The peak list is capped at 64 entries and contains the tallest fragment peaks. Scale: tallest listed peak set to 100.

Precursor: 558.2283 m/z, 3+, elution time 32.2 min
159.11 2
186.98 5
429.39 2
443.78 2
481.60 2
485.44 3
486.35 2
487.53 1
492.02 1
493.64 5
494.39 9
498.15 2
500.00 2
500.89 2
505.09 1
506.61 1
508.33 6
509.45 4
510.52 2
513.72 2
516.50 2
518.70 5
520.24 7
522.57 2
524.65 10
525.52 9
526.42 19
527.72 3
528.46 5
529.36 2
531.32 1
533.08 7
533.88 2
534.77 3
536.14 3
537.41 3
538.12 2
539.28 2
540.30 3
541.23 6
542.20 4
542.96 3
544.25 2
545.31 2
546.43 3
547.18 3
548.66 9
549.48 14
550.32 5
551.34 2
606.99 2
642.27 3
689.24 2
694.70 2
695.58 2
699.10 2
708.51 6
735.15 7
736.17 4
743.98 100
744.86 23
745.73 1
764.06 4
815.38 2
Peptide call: SVAGKDDNADT[Phospho]DQEK [99%]
PTMs: phosphorylation on T11 | Monoisotopic mass: 1671.6625 Da | Precursor error: +0.3 ppm | Intensity explained: 38% | Source protein: Kinesin-like protein KIF21A (Kif21a, Q9QXL2) | Observed mass: 1671.663 Da | Residues the ladder does not order: S1-V2, G4-K15
Peaks accounted for: y_12++ (708.51), y_13++ +A (743.98), b_2+ +SV (186.98), y_9-H2O++ (549.48), b_6-H2O+ (540.30), b_6-NH3+ (541.23)

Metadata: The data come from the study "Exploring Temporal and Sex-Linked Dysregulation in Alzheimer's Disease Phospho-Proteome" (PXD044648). The sample material stems from Mus musculus. Hippocampus lysed in 2% SDS with protease/phosphatase inhibitors, FASP digestion with LysC/trypsin, C18 desalting, TiO2 phosphopeptide enrichment; 300 ng injected, randomized; NanoAcquity UPLC with Orbitrap Elite LC-MS/MS. Experimental condition: material: hippocampus; time: 9 months of age; extract: TiO2-enriched phosphopeptides. The sample was digested using trypsin. Instrument: LTQ Orbitrap Elite, CID. Fragment tolerance: 0.5 m/z.